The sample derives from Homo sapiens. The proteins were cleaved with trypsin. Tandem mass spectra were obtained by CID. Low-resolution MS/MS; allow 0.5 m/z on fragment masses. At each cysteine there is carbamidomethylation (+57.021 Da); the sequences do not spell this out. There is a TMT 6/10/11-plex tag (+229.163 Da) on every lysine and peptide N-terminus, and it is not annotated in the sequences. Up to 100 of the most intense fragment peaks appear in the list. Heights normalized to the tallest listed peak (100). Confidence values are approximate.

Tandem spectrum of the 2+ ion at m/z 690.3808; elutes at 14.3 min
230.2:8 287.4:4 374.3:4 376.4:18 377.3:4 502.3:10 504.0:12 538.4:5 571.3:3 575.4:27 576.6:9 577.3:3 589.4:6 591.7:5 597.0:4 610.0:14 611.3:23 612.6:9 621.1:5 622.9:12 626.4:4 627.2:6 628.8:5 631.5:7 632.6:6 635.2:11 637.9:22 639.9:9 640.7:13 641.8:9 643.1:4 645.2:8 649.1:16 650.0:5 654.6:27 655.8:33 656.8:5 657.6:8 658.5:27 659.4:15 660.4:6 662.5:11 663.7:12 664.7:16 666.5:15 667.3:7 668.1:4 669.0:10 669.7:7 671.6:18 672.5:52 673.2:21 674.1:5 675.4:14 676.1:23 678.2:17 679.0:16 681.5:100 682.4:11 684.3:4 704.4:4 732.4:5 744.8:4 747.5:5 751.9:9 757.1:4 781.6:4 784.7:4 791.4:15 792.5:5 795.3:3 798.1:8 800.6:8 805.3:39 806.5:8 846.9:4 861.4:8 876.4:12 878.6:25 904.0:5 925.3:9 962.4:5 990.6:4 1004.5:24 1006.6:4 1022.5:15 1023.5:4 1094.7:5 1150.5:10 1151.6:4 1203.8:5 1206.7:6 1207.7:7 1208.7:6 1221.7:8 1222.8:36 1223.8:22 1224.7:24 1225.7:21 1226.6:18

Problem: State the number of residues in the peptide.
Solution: A total of 9 residues.

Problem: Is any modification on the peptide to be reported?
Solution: None.

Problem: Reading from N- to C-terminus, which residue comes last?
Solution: K, lysine.

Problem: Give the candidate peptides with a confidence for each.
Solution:
1) GSQSSEAQK: very strong, 99%

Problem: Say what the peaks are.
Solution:
287.4 → b1
374.3 → b2
376.4 → y1
377.3 → y1 13C
502.3 → b3
571.3 → b4-H2O
575.4 → y3
576.6 → y3 13C
589.4 → b4
658.5 → b5-H2O
659.4 → b5-H2O 13C
681.5 → p-H2O++
704.4 → y4
791.4 → y5
792.5 → y5 13C
805.3 → b6
806.5 → b6 13C
876.4 → b7
878.6 → y6
1004.5 → b8
1006.6 → y7

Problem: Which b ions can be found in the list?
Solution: b1, b2, b3, b4, b6, b7 and b8.

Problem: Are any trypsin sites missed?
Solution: No missed sites.

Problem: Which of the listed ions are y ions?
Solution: y1, y3, y4, y5, y6 and y7.